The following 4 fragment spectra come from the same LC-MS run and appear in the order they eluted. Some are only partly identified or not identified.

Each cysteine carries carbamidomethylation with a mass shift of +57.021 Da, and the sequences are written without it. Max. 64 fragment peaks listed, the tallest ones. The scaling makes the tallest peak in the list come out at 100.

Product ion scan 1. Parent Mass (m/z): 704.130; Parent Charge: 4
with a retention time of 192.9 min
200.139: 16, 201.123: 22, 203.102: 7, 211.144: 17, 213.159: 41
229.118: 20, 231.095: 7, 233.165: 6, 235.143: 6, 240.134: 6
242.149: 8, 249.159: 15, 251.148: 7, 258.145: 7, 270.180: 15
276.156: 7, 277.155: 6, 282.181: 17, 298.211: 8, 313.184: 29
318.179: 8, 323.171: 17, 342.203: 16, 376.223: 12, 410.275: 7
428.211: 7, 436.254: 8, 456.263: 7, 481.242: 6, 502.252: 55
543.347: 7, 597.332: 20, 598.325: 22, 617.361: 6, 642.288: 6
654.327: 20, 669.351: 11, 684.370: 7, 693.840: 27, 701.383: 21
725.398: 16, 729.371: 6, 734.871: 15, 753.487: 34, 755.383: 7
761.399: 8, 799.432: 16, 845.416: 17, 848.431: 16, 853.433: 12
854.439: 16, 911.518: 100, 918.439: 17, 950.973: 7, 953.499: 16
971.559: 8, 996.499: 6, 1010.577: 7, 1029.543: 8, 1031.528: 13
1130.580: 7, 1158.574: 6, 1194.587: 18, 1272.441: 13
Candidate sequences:
#1 TELHLNHLAENNVFGIVPLAKPEEK with an M+1 precursor	90%
Mods: none | Chemical formula: C127H202N34O38 | Precursor neutral mass: 2812.491 Da (M+1 peak) | Order not shown by the fragments: T1-E2, L3-H4, L5-H7, L8-A9, V13-I16, P18-L19, A20-K21, E24-K25
Explained peaks:
mz,ion
203.10,y3++
231.10,b2
258.15,y2-H2O
270.18,int GIV
276.16,y2
282.18,int PLA
318.18,int FGI
410.28,int PLAK
428.21,int LAEN
456.26,y8++
481.24,b4
502.25,y4
684.37,y6-NH3
693.84,b12++
701.38,y6
734.87,b13-NH3++
845.42,b7
911.52,y8
1010.58,y9
1029.54,b9
1158.57,b10

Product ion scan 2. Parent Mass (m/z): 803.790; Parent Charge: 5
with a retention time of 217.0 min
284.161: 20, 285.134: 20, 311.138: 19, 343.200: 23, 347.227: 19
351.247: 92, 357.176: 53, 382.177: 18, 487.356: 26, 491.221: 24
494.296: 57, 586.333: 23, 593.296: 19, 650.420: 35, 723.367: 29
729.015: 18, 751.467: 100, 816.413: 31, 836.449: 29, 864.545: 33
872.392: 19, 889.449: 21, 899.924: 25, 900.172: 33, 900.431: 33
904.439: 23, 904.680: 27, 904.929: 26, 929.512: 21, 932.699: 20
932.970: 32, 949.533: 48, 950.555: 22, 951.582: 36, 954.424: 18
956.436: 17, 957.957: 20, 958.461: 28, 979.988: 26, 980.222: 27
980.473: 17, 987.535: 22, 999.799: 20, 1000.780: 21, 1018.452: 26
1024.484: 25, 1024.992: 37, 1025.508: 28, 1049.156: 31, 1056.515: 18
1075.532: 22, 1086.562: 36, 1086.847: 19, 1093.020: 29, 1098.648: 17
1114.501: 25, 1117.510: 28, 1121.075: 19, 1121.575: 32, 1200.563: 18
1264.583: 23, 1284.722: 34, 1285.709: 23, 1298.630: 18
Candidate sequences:
#1 VSTLQ(+0.98)DLLFHSDCVTLHCGLNEHNHHLINDFTVK	25%
#2 VSTLQDLLFHSDCVTLHCGLN(+0.98)EHNHHLINDFTVK	15%
#3 VSTLQDLLFHSDCVTLHCGLNEHN(+0.98)HHLINDFTVK	15%
#4 VSTLQDLLFHSDCVTLHCGLNEHNHHLINDFTVK with an M+1 precursor	5%
Precursor neutral mass: 4013.914 Da
Explained peaks, assuming the first:
mz,ion
347.23,y3
494.30,y4
723.37,y6
729.02,b19+++
836.45,y7
949.53,y8
999.80,y25+++
1024.48,y17++
1024.99,y17++ M+1

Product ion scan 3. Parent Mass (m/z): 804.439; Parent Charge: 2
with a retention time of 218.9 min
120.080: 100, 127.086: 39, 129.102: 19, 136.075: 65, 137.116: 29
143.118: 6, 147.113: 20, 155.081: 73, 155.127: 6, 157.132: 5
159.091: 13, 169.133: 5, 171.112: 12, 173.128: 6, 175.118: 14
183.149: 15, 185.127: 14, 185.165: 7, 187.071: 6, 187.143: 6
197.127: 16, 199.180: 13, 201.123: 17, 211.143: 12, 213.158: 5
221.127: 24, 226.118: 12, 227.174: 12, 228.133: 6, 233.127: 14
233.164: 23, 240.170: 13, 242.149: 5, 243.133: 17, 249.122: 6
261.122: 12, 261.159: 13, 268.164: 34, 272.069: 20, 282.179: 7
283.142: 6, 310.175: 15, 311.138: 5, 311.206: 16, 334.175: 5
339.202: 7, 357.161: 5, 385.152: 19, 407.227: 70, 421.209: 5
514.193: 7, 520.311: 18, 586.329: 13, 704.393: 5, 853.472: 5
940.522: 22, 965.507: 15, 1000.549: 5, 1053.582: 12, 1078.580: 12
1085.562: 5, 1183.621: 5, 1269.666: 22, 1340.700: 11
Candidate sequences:
#1 GPLASQ(+0.98)ISGLYLPYK	99%
Mods: deamidation on Q6 | Chemical formula: C76H118N16O22 | Precursor neutral mass: 1606.863 Da | Order not shown by the fragments: G1-P2, S5-Q6, I7-S8, G9-Y11
Explained peaks:
mz,ion
127.09,a2
129.10,y1-H2O
136.08,Y immonium
143.12,int GL-CO
147.11,y1
155.08,b2
157.13,int LA-CO
171.11,int GL
173.13,int IS-CO
183.15,int PL-CO
185.13,int LA
201.12,int IS
211.14,int PL
233.13,int PY-CO
240.17,a3
243.13,int Q(+0.98)I
261.12,int PY
268.16,b3
282.18,int PLA
310.18,y2
311.21,a4
334.18,int GLY
339.20,b4
407.23,y3
421.21,int SGLY
520.31,y4
853.47,y7
1053.58,y9
1183.62,b12-H2O
1269.67,y11
1340.70,y12

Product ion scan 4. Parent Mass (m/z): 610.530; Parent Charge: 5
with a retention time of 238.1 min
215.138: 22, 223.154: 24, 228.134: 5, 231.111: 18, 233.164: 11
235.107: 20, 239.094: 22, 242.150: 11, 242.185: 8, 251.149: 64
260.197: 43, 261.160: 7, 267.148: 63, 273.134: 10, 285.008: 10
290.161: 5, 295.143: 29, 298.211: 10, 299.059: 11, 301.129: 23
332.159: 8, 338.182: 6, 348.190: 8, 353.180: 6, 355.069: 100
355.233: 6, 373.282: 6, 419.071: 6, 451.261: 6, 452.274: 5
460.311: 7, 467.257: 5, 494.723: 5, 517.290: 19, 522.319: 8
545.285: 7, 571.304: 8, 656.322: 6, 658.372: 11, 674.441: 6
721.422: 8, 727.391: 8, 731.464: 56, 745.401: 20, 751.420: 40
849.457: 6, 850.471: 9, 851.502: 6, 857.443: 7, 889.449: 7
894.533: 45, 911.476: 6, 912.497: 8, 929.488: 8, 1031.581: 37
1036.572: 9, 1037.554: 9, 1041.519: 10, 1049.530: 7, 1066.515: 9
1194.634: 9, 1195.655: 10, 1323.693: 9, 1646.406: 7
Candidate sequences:
#1 AQFFLHLSPSHYALLQYHYGTLSLLK with an M+1 precursor	85%
Mods: none | Chemical formula: C147H215N35O36 | Precursor neutral mass: 3047.614 Da (M+1 peak) | Order not shown by the fragments: A1-Q16, T21-L22, L25-K26
Explained peaks:
mz,ion
242.19,y2-H2O
260.20,y2
298.21,int ALL
338.18,int HLS
348.19,int YAL
355.23,int LLQ
373.28,y3
460.31,y4
545.29,int FFLH
674.44,y6
731.46,y7
894.53,y8
1031.58,y9
1194.63,y10

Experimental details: Organism of origin: Homo sapiens. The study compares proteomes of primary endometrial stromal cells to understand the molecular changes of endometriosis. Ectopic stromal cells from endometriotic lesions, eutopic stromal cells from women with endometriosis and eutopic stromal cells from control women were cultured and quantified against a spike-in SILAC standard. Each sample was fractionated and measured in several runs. The digest was prepared with trypsin. MS/MS fragmentation: HCD.